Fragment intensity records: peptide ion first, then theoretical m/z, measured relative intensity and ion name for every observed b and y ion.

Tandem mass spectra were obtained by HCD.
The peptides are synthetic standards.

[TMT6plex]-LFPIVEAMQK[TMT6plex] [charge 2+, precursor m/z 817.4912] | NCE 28
343.254	65	b1
376.276	15	y1
490.323	100	b2
504.334	10	y2
572.833	3	y8^2
587.375	2	b3
635.375	8	y3
646.368	12	y9^2
700.460	11	b4
706.412	13	y4
799.528	10	b5
835.455	15	y5
928.570	8	b6
934.523	10	y6
1047.607	2	y7
1130.648	2	b8
1144.660	44	y8
1258.707	3	b9
1291.728	15	y9

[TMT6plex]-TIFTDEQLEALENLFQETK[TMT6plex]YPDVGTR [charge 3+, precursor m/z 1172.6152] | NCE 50
175.119	26	y1
276.167	3	y2
331.218	88	b1
333.188	7	y3
432.257	70	y4
444.302	67	b2
547.283	2	y5
591.370	48	b3
644.336	9	y6
692.418	25	b4
807.445	100	b5
936.488	38	b6
1064.546	33	b7
1164.657	1	y8
1177.630	4	b8
1306.673	3	b9
1377.710	1	b10

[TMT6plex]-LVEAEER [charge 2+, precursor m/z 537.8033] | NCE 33
175.119	68	y1
304.162	100	y2
343.254	22	b1
442.323	17	b2
504.241	19	y4
571.365	30	b3
633.284	9	y5
642.402	26	b4
732.352	18	y6
771.445	77	b5
900.488	27	b6

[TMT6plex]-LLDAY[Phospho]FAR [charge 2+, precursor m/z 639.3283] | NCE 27
175.119	49	y1
246.156	6	y2
343.254	46	b1
393.224	2	y3
456.338	25	b2
571.365	100	b3
636.254	3	y4
642.402	11	b4
707.291	96	y5
822.318	24	y6
885.432	16	b5
935.402	29	y7
1032.500	14	b6
1103.538	28	b7